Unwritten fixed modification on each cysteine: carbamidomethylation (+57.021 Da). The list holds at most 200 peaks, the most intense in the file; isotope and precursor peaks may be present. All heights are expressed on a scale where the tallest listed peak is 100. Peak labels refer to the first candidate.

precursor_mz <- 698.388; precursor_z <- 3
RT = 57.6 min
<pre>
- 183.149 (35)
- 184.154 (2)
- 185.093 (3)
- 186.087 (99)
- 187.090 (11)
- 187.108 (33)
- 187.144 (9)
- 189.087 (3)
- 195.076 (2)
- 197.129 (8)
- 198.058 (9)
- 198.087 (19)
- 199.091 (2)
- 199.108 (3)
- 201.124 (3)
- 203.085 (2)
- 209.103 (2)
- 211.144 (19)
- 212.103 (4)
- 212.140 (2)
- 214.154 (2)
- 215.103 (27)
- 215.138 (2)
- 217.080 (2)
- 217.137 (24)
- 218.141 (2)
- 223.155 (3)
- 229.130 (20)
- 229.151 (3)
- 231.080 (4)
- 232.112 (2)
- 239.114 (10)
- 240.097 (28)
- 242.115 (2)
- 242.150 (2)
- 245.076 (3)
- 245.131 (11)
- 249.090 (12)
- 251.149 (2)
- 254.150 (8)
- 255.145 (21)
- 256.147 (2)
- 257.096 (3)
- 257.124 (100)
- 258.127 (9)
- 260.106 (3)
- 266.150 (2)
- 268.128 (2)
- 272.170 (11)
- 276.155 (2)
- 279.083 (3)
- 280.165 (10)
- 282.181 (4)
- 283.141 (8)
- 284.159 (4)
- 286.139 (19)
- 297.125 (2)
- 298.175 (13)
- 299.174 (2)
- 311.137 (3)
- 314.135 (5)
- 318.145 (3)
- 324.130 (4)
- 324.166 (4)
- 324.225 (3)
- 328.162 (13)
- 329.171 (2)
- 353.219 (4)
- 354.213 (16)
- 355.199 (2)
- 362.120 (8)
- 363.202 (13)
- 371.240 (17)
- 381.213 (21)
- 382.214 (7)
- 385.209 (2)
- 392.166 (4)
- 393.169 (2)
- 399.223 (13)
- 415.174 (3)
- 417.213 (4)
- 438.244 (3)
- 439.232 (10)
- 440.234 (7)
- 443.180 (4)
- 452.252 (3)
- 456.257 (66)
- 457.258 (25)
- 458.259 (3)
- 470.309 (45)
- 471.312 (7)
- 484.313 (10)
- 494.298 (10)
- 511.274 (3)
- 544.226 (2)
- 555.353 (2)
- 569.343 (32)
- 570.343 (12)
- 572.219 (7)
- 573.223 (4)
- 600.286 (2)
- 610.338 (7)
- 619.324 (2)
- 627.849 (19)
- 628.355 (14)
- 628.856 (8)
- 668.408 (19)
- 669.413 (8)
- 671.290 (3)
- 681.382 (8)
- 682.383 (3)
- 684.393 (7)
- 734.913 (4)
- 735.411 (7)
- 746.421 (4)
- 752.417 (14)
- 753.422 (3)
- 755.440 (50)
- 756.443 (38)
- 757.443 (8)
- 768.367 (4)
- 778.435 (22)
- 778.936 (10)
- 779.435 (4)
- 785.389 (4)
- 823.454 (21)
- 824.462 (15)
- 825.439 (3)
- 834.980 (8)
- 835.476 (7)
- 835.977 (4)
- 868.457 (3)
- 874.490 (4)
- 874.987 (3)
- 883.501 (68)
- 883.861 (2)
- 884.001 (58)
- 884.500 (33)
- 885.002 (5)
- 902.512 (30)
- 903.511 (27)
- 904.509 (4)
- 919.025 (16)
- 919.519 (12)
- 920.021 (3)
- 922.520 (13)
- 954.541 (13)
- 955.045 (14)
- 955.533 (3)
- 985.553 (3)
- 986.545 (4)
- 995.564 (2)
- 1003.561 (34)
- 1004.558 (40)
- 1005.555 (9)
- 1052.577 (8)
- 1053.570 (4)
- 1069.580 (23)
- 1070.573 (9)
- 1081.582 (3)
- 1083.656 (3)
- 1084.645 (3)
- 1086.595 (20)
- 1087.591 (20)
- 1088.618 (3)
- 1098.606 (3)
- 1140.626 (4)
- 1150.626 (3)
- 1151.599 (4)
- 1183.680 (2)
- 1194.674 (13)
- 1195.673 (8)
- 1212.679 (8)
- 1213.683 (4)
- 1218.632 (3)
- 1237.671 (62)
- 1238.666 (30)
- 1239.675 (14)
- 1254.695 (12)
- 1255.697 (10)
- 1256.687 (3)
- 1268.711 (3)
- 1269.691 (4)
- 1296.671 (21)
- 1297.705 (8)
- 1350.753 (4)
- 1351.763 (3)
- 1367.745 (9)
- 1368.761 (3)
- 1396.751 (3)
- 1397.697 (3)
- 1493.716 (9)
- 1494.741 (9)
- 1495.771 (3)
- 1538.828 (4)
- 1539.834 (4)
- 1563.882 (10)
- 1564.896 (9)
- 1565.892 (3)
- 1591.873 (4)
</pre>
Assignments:
y3 +PVR: 371.240
y4 +V: 470.309
y6 +FE: 746.421
y7 +R: 902.512
y9 +PS: 1086.595
y11 +PA: 1254.695
y11(2+): 627.849
y12(2+) +L: 684.393
y13(2+) +T: 734.913
y14(2+) +S: 778.435
y15(2+) +L: 834.980
y16(2+) +P: 883.501
y17(2+) +A: 919.025
y18(2+) +A: 954.541
b2 +NA: 186.087
b3 +A: 257.124
b4 +A: 328.162
y3-17: 354.213
y9-17: 1069.580
y10-17: 1140.626
y11-17: 1237.671
y12-17: 1350.753
y14-17: 1538.828
y16-18(2+): 874.490
b3-18: 239.114
b3-17: 240.097
b4-17: 311.137
b12-17: 1087.591
a3: 229.130
internal PL-28: 183.149
internal PS: 185.093
internal TL-28: 187.144
internal ST: 189.087
internal VP: 197.129
internal LS: 201.124
internal PL: 211.144
internal TL: 215.138
internal PAP: 266.150
internal PLS-18: 280.165
internal APL: 282.181
internal PLS: 298.175
internal AAPL: 353.219
internal PLST: 399.223
internal PL-28 13C: 184.154
b2 13C: 187.090
b3 13C: 258.127
y4 13C: 471.312
y11(2+) 13C: 628.355
y11(2+) 13C2: 628.856
y13(2+) 13C: 735.411
y14(2+) 13C: 778.936
y14(2+) 13C2: 779.435
y15(2+) 13C: 835.476
y15(2+) 13C2: 835.977
y16-18(2+) 13C: 874.987
y16(2+) 13C: 884.001
y16(2+) 13C2: 884.500
y16(2+) 13C3: 885.002
y7 13C: 903.511
y7 13C2: 904.509
y17(2+) 13C: 919.519
y17(2+) 13C2: 920.021
y18(2+) 13C: 955.045
y11-17 13C: 1238.666
y11-17 13C2: 1239.675
y11 13C: 1255.697
y12-17 13C: 1351.763
y14-17 13C: 1539.834
Ranking:
  NAAAPLSTLPAPSRFEVPVR (0.98)
Calculated monoisotopic mass: 2092.1429 Da
Bond coverage: 13 of 19
Source protein: BRCT domain-containing protein (LMXM_17_0410, E9AR10)
Location: 240-259
Taxon: Leishmania mexicana
Probably co-isolated: IMM[Oxidation]TFSVIPSPR/2 at m/z 697.86, with b2 245.131, y2 272.170, b3 392.166, y4 456.257, y5 569.343, y6 668.408, y7 755.440, y9 1003.561

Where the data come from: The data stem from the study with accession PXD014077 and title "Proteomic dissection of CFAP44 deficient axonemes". Sample species: Leishmania mexicana MHOM/GT/2001/U1103. Conditions of this sample: strain: MHOM/GT/2001/U1103 Cas9 T7; material: flagellar skeletons (axonemes) of promastigotes; genotype: parental (Cas9 T7); extract: detergent- and salt-insoluble flagellar skeleton fraction. The proteins were cleaved with trypsin. Mass spectrometer: Q Exactive. Fragmentation method: HCD.